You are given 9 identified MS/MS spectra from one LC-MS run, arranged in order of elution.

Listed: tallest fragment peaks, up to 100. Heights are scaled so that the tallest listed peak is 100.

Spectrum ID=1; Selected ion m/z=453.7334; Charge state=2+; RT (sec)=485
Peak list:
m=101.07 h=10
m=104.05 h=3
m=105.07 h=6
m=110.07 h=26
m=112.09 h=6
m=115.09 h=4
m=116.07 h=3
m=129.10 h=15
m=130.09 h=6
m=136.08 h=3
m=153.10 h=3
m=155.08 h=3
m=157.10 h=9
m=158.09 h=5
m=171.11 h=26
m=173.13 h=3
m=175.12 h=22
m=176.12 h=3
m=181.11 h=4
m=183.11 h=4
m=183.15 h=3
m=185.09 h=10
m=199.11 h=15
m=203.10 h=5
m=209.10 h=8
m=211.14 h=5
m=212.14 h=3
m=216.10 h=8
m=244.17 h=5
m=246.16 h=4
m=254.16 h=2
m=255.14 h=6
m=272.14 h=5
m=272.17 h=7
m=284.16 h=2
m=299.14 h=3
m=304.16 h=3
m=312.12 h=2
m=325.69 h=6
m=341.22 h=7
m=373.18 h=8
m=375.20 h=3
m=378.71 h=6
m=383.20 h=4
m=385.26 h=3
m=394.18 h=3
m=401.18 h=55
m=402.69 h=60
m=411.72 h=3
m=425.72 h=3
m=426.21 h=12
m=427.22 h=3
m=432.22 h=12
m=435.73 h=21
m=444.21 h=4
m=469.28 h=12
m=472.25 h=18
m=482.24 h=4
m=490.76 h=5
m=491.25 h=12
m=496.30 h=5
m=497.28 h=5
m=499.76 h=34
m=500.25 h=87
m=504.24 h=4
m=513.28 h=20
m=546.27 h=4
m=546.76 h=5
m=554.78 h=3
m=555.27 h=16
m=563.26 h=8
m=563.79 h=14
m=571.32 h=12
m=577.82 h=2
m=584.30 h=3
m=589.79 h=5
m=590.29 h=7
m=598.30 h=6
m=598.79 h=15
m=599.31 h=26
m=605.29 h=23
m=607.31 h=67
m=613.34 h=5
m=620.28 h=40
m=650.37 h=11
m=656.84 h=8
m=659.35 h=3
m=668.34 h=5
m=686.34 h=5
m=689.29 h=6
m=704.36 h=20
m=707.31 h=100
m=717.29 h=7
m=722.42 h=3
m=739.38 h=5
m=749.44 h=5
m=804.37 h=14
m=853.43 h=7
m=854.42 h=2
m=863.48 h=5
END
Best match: TTVTEEAR
Est. probability: 90%
Alternatives: none
Cleavages seen: 6 of 7
Interpreted peaks:
112.09	R-NH3 immonium
158.09	y1-NH3
175.12	y1
176.12	y1 isotope
185.09	b2-H2O
203.10	b2
246.16	y2
284.16	b3-H2O
375.20	y3
504.24	y4
605.29	y5
686.34	y6-H2O
704.36	y6
Probably mixed in: TPSGMQER/2 at m/z 453.21, with b2 199.11, y2 304.16, y3 432.22, y4 563.26, y5 620.28, y6 707.31, y7 804.37

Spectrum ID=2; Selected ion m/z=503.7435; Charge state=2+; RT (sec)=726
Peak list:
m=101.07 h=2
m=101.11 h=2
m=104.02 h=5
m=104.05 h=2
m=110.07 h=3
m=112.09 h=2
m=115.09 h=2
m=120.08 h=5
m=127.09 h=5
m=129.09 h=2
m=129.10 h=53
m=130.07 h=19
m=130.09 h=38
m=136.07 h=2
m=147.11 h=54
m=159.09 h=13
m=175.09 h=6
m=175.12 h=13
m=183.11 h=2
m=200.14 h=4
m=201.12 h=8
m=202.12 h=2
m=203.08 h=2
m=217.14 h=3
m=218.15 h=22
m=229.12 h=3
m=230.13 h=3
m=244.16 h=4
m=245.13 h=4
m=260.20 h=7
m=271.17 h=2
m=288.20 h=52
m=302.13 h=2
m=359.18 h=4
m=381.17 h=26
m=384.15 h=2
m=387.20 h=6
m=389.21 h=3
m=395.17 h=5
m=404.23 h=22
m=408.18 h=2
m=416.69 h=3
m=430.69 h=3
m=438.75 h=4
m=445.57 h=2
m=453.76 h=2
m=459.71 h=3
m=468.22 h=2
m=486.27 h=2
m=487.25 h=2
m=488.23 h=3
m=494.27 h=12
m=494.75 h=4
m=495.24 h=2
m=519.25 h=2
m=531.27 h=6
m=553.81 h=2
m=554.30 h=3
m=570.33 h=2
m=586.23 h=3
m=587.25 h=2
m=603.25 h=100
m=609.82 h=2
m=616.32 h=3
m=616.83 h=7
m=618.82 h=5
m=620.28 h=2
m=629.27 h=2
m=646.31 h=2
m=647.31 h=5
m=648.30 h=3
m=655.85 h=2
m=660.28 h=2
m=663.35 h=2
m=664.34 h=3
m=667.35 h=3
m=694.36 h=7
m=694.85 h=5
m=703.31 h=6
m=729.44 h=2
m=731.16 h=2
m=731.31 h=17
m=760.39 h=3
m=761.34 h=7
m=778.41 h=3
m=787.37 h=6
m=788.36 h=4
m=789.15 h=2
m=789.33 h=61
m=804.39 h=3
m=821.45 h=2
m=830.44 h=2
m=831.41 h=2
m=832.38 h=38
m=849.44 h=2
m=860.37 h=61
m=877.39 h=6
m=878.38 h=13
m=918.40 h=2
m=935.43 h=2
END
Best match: AMREDWAK
Est. probability: 99%
Alternatives: none
Cleavages seen: 7 of 7
Interpreted peaks:
101.11	K immonium
104.05	M immonium
112.09	R-NH3 immonium
129.10	y1-H2O
130.09	y1-NH3
147.11	y1
159.09	W immonium
175.09	a2
200.14	y2-H2O
201.12	y2-NH3
203.08	b2
218.15	y2
302.13	b5^2+
359.18	b3
387.20	y3-NH3
395.17	b6^2+
404.23	y3
430.69	b7^2+
459.71	y7-NH3^2+
468.22	y7^2+
488.23	b4
519.25	y4
586.23	b5-NH3
603.25	b5
648.30	y5
787.37	y6-NH3
789.33	b6
804.39	y6
832.38	a7
860.37	b7
918.40	y7-NH3
935.43	y7

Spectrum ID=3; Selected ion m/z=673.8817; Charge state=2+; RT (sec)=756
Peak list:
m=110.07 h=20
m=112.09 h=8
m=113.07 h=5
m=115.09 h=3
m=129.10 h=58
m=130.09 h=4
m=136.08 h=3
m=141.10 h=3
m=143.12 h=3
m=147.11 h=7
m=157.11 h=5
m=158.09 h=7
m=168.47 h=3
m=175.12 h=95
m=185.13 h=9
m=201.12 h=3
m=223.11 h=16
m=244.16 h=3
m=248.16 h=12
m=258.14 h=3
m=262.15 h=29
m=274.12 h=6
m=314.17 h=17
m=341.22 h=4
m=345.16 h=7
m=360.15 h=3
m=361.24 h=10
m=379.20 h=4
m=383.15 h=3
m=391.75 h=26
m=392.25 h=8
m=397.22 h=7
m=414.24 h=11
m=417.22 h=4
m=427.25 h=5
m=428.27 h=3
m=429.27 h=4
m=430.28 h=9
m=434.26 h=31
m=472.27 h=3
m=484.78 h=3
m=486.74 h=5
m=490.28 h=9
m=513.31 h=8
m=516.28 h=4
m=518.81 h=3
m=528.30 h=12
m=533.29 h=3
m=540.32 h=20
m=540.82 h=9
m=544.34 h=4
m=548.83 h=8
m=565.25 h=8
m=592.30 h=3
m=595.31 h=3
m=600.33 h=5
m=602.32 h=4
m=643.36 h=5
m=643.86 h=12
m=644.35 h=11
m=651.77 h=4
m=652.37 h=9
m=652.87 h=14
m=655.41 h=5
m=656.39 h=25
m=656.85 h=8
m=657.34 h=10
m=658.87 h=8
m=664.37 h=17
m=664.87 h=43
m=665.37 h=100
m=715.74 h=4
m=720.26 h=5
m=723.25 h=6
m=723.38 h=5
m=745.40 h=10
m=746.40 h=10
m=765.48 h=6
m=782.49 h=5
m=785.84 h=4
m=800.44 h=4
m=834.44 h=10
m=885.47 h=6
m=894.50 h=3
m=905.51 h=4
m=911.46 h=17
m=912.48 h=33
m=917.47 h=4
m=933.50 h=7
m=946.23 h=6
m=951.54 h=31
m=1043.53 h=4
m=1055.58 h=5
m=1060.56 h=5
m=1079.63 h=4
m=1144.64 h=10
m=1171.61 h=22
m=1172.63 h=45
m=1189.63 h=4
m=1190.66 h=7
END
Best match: SYKGEIRVPAAR
Est. probability: 99%
Alternatives: none
Cleavages seen: 6 of 11
Interpreted peaks:
112.09	R-NH3 immonium
136.08	Y immonium
157.11	y1-H2O
158.09	y1-NH3
175.12	y1
223.11	a2
379.20	b3
391.75	y7^2+
397.22	y4-NH3
414.24	y4
484.78	y9^2+
513.31	y5
540.32	y10-NH3^2+
548.83	y10^2+
565.25	b5
652.37	y6-NH3
664.87	prec-H2O^2+
665.37	prec-NH3^2+
765.48	y7-NH3
782.49	y7
834.44	b7
894.50	y8-NH3
905.51	a8
933.50	b8
951.54	y9-NH3
1079.63	y10-NH3
1144.64	a11
1172.63	b11
Probably mixed in: ACVAVRPVDMKR/2 at m/z 672.87, with b3 274.12, b4 345.16, b6 600.33, y6 745.40, b9 911.46

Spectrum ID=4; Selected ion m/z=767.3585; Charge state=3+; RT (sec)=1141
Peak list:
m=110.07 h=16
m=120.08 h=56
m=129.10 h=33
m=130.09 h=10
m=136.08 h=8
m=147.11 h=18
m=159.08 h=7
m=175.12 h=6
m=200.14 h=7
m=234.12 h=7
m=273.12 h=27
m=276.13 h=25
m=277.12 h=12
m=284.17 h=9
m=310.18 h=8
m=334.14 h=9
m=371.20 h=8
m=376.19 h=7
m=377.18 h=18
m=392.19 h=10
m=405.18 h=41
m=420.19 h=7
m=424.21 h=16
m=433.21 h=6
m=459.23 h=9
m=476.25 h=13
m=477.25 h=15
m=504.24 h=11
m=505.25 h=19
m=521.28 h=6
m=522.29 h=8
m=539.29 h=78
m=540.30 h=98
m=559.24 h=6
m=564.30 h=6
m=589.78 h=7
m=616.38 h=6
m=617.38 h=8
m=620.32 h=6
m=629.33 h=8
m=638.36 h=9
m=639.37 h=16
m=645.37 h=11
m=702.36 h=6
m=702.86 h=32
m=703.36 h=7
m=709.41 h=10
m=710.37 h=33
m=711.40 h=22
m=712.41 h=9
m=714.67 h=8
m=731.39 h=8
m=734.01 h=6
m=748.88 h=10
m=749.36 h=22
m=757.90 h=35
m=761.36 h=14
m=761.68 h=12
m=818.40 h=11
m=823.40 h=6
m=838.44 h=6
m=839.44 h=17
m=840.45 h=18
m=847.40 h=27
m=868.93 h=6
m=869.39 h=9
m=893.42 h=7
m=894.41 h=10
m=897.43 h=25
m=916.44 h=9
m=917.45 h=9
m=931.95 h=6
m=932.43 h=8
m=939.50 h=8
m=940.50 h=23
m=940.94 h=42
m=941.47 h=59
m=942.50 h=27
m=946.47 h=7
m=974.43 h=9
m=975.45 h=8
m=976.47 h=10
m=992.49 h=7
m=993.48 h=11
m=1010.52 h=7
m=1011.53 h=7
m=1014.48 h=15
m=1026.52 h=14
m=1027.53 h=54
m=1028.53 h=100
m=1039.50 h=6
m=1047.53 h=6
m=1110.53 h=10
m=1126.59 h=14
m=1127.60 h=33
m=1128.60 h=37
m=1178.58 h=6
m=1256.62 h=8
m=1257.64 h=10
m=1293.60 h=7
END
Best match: TGNFSGTVDKDMTVHANGSAYK
Est. probability: 99%
Alternatives: none
Cleavages seen: 13 of 21
Interpreted peaks:
110.07	H immonium
120.08	F immonium
129.10	y1-H2O
130.09	y1-NH3
136.08	Y immonium
147.11	y1
159.08	b2
273.12	b3
310.18	y2
392.19	a4
420.19	b4
424.21	y8^2+
504.24	b10^2+
589.78	y11^2+
714.67	y20^3+
761.36	prec-H2O^3+
761.68	prec-NH3^3+
818.40	y15^2+
847.40	y8
868.93	y16^2+
897.43	y17^2+
931.95	y18-H2O^2+
932.43	y18-NH3^2+
940.94	y18^2+
946.47	y9
1014.48	y19^2+
1047.53	y10
1178.58	y11
1293.60	y12

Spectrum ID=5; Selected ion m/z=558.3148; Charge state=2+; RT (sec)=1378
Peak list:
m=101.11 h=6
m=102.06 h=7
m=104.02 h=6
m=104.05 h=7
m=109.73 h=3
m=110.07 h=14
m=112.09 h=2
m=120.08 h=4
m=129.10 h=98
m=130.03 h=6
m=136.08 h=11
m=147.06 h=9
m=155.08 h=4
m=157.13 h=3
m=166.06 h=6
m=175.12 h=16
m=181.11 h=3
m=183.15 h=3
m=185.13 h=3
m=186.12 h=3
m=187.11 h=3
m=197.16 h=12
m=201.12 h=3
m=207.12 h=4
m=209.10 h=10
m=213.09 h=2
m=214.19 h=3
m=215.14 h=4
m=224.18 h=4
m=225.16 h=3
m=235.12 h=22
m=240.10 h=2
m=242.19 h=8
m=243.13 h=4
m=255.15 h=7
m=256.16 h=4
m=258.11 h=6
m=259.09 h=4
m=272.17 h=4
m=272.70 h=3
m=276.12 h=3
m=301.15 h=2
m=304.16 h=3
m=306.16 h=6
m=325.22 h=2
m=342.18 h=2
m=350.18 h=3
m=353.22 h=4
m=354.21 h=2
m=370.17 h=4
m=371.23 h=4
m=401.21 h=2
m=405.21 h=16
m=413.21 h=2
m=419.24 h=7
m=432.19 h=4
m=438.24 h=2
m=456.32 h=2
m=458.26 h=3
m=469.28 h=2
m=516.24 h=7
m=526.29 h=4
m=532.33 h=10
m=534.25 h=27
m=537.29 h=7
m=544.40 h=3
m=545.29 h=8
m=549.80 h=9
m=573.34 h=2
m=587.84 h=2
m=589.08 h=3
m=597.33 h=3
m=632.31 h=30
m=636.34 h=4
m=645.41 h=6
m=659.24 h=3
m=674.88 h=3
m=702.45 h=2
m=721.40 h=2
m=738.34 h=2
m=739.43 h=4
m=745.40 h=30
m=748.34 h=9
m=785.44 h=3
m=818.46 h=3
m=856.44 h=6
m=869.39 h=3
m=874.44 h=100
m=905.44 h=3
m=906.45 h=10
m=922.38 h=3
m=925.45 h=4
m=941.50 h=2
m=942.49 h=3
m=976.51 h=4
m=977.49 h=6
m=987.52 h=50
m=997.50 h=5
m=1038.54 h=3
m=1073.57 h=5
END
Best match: KIEISSWPR
Est. probability: 99%
Alternatives: none
Cleavages seen: 8 of 8
Interpreted peaks:
101.11	a1
102.06	E immonium
112.09	R-NH3 immonium
175.12	y1
214.19	a2
224.18	b2-H2O
225.16	b2-NH3
242.19	b2
255.15	y2-NH3
272.17	y2
353.22	b3-H2O
354.21	b3-NH3
371.23	b3
458.26	y3
545.29	y4
549.80	prec-NH3^2+
632.31	y5
745.40	y6
856.44	y7-H2O
874.44	y7
941.50	b8
987.52	y8

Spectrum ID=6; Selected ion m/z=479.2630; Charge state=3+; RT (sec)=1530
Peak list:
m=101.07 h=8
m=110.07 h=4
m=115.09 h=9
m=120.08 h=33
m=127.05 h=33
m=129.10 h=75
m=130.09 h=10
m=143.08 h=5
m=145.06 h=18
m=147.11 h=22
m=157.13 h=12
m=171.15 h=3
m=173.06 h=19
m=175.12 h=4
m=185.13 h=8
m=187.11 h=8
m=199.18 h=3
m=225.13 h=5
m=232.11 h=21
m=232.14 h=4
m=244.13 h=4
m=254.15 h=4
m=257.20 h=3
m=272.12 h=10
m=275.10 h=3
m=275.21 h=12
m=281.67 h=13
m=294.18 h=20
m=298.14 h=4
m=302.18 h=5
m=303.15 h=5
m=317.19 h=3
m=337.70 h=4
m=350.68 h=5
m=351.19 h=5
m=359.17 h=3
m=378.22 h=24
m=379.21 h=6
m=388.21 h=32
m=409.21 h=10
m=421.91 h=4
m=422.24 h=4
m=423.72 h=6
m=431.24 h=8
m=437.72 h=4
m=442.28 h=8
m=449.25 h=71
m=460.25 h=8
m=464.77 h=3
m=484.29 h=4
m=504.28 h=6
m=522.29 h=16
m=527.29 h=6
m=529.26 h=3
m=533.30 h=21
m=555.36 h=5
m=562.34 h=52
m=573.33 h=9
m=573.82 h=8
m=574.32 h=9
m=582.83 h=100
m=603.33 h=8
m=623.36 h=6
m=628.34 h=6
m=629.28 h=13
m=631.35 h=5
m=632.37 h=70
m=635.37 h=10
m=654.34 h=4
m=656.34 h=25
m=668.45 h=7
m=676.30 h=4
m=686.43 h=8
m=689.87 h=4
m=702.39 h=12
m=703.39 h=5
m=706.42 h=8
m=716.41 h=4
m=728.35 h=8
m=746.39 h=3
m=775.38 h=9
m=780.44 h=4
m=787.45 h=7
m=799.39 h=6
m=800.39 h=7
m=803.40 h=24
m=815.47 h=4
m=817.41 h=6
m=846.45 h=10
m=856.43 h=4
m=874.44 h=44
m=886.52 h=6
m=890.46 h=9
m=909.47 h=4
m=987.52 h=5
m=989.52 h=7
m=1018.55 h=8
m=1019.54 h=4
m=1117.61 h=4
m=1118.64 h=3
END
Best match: GDVVREFALACKK
Est. probability: 99%
Alternatives: none
Cleavages seen: 12 of 12
Interpreted peaks:
120.08	F immonium
129.10	y1-H2O
130.09	y1-NH3
145.06	a2
147.11	y1
157.13	AL-CO internal
173.06	b2
185.13	AL internal
225.13	y4^2+
232.11	CK internal
244.13	a3
257.20	y2-H2O
272.12	b3
275.21	y2
281.67	y5^2+
303.15	ACK internal
317.19	y6^2+
378.22	y3
431.24	y4-H2O
437.72	b8^2+
449.25	y4
460.25	y12^3+
484.29	VVRE internal
527.29	b5
533.30	y9^2+
562.34	y5
573.82	y10-H2O^2+
574.32	y10-NH3^2+
582.83	y10^2+
623.36	y11-H2O^2+
628.34	a6
632.37	y11^2+
656.34	b6
689.87	y12^2+
780.44	y7
803.40	b7
846.45	a8
856.43	b8-H2O
874.44	b8
987.52	b9
Probably mixed in: AAQKDDVAIIDFK/3 at m/z 478.59, with b2 143.08, y2 294.18, y3 409.21, y4 522.29, b6 629.28, y5 635.37, y6 706.42, b7 728.35, b8 799.39

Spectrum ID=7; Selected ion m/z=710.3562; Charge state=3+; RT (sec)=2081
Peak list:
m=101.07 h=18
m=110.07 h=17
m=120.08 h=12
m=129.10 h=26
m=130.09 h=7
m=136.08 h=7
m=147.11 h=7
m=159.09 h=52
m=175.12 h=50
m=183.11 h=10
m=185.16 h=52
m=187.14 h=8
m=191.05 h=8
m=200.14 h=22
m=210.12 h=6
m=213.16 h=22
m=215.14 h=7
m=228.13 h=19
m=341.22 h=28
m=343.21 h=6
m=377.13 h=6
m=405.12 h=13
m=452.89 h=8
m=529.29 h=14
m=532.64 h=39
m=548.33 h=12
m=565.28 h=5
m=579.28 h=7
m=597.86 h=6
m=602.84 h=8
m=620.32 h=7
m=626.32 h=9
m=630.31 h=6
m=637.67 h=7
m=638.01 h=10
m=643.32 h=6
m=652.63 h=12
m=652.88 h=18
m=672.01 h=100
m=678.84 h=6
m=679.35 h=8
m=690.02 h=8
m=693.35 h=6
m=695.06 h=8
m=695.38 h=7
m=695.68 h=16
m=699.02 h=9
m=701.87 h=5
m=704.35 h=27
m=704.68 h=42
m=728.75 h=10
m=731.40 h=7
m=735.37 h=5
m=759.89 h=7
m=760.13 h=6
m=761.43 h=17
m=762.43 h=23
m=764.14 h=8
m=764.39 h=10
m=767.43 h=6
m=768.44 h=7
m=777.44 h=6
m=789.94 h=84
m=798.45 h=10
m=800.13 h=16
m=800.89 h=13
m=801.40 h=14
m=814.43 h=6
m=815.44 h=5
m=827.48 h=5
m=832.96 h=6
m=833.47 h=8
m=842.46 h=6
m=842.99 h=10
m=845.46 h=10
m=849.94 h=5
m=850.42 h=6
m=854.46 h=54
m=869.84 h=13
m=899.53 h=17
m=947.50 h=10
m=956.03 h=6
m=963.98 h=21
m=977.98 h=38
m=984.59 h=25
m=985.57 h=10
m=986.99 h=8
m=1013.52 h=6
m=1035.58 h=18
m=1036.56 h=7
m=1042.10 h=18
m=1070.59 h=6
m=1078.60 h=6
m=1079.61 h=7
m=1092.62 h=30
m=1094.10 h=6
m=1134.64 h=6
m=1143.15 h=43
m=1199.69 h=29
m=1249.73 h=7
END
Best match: DCWEGGMRVPTLVRWPAR
Est. probability: 90%
Alternatives: none
Cleavages seen: 9 of 17
Interpreted peaks:
159.09	W immonium
175.12	y1
191.05	a2
343.21	y3
377.13	a3
405.12	b3
529.29	y4
548.33	y9^2+
597.86	y10^2+
637.67	y16^3+
638.01	y16^3+ isotope
672.01	y17^3+
704.35	prec-H2O^3+
704.68	prec-NH3^3+
761.43	y13-NH3^2+
767.43	y6-NH3
789.94	y14-NH3^2+
798.45	y14^2+
800.89	b14^2+
854.46	y15-NH3^2+
947.50	y16-NH3^2+
956.03	y16^2+
977.98	b17^2+
1078.60	y9-NH3
1079.61	y9-NH3 isotope

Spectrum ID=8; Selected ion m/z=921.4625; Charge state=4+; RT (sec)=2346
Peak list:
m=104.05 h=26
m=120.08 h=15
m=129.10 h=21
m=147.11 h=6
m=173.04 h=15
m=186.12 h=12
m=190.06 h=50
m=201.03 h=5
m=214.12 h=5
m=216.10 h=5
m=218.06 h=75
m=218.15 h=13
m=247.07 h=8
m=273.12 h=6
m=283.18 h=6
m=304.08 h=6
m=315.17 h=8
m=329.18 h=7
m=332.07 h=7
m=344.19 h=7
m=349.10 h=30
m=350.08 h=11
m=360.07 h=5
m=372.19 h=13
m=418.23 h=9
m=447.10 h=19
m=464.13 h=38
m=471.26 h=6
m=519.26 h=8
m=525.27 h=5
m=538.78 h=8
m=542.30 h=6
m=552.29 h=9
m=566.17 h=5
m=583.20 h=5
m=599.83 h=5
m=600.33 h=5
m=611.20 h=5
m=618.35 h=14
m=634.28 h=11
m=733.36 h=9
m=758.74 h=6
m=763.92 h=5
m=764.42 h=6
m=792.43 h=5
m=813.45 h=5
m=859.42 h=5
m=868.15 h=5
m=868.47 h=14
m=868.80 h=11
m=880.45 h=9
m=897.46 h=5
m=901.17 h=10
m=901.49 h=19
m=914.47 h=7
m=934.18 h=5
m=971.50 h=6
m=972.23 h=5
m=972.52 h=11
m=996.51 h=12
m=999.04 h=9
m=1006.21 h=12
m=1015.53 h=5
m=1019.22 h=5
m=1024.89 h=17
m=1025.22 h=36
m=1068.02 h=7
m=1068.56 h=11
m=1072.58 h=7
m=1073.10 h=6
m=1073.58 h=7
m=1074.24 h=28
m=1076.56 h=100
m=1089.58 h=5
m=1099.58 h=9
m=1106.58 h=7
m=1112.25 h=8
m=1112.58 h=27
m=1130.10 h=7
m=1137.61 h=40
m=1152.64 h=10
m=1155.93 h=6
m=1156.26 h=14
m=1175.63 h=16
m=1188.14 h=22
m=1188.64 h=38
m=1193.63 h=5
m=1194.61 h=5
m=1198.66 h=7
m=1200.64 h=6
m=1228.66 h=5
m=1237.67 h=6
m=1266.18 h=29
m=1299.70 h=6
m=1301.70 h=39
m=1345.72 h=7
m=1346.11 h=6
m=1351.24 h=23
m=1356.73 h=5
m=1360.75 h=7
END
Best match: NCMDFGTNVVAGVTPGKGGQLFEGKVPVFDTVAEAK
Est. probability: 99%
Alternatives: none
Cleavages seen: 19 of 35
Interpreted peaks:
104.05	M immonium
120.08	F immonium
129.10	y1-H2O
147.11	y1
186.12	GK internal
190.06	a2
201.03	b2-NH3
214.12	NV internal
216.10	TN internal
218.06	b2
218.15	y2
247.07	MD internal
273.12	GTN internal
283.18	PGK internal
315.17	TNV internal
329.18	y3-H2O
332.07	b3-NH3
349.10	b3
350.08	CMD internal
372.19	GTNV internal
418.23	y4
447.10	b4-NH3
464.13	b4
538.78	y10^2+
583.20	a5
600.33	y6-H2O
611.20	b5
618.35	y6
758.74	y22^3+
792.43	y23^3+
880.45	y8
901.17	y27^3+
901.49	y27^3+ isotope
934.18	y28^3+
1024.89	y31^3+
1025.22	y31^3+ isotope
1076.56	y10
1112.25	y33^3+
1112.58	y33^3+ isotope
1137.61	y22^2+
1155.93	y34^3+
1156.26	y34^3+ isotope
1175.63	y11
1188.14	y23^2+
1188.64	y23^2+ isotope
1228.66	y24-H2O^2+
1237.67	y24^2+
1266.18	y25^2+
1301.70	y26^2+
1351.24	y27^2+
1360.75	y13

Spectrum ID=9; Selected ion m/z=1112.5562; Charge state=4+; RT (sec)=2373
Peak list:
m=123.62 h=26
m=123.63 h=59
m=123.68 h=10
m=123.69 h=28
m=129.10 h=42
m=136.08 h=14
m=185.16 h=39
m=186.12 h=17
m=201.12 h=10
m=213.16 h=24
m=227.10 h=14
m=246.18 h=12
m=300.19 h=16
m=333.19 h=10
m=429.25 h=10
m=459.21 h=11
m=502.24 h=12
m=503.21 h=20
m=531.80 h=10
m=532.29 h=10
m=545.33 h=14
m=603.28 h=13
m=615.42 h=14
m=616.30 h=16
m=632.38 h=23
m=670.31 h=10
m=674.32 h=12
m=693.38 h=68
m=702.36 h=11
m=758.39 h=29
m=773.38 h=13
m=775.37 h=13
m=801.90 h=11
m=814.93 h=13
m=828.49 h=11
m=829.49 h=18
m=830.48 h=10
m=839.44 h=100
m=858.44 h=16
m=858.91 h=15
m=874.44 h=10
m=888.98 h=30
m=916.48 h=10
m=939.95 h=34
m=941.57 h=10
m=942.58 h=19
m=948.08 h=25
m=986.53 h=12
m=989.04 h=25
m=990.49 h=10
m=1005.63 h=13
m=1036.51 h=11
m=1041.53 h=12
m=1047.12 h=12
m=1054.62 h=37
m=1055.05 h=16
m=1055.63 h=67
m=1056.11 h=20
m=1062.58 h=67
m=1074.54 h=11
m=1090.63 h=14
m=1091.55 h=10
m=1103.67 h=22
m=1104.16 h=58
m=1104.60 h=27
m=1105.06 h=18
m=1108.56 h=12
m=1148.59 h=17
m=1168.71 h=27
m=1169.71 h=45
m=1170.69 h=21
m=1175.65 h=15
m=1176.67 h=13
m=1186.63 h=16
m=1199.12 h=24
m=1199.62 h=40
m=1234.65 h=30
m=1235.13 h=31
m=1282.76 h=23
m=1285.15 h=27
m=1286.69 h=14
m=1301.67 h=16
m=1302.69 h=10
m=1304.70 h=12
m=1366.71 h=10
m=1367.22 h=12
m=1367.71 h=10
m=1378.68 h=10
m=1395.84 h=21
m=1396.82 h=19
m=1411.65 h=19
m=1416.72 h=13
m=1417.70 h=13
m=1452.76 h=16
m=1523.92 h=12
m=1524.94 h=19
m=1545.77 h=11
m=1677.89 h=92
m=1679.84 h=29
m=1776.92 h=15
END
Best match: VLSFGKPEQSLDDQGNYTATSTMTVVPEFELPEYKGIEVK
Est. probability: 99%
Alternatives: none
Cleavages seen: 21 of 39
Interpreted peaks:
129.10	y1-H2O
136.08	Y immonium
185.16	a2
213.16	b2
246.18	y2
300.19	b3
333.19	FGK internal
429.25	b4-H2O
503.21	PEFE internal
531.80	y9^2+
545.33	y5
616.30	PEFEL internal
632.38	b6
839.44	y14^2+
888.98	y15^2+
939.95	b17^2+
986.53	b9
989.04	y17^2+
1062.58	y9
1105.06	y19^2+
1148.59	y20^2+
1175.65	y10
1186.63	b11
1199.12	y21^2+
1199.62	y21^2+ isotope
1234.65	y22^2+
1285.15	y23^2+
1286.69	y11-H2O
1301.67	b12
1304.70	y11
1366.71	y24^2+
1416.72	b13
1677.89	y14
1776.92	y15
Probably mixed in: TIDELKKLNLPAGVDITIRI/2 at m/z 1111.66, with b4 459.21, y5 615.42, b7 828.49, b8 941.57, y10 1054.62

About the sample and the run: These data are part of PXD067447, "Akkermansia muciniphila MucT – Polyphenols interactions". Source organism: Akkermansia muciniphila ATCC BAA-835. The sample: strain: MucT (ATCC BAA-835); material: cells; medium: basal medium; treatment: vehicle control; time: 21 h. The protein sample was treated with trypsin for digestion. Instrument: Orbitrap Exploris 480, HCD.